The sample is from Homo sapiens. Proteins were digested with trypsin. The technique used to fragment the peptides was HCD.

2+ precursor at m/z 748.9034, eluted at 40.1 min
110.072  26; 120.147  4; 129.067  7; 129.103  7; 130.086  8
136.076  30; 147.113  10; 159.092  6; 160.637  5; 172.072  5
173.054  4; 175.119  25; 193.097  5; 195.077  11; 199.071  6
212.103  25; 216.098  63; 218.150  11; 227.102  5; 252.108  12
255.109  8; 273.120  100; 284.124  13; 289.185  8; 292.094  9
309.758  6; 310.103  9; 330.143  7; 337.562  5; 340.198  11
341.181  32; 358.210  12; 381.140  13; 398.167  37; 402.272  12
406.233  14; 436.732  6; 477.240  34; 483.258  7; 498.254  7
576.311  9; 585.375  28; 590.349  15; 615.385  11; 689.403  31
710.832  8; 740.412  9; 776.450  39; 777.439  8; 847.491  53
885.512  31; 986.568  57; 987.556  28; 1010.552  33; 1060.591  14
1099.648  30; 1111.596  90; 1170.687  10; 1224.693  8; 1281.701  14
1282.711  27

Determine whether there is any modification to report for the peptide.
No, nothing to report.

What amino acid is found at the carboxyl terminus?
K, that is, lysine.

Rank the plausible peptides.
TNGITYASVALATSK (almost certain, 99%)

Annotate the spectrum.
[(129.103, "y1-H2O"), (130.086, "y1-NH3"), (136.076, "immonium Y"), (147.113, "y1"), (172.072, "int(NG)"), (199.071, "b2-NH3"), (216.098, "b2"), (255.109, "b3-H2O"), (273.120, "b3"), (406.233, "y4"), (590.349, "y6"), (776.450, "y8"), (847.491, "y9"), (1010.552, "y10"), (1111.596, "y11"), (1224.693, "y12"), (1281.701, "y13")]

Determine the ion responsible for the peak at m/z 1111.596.
For m/z 1111.596, the assignment is y11: the last 11 residues (TYASVALATSK), charge 1+.

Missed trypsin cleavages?
None present.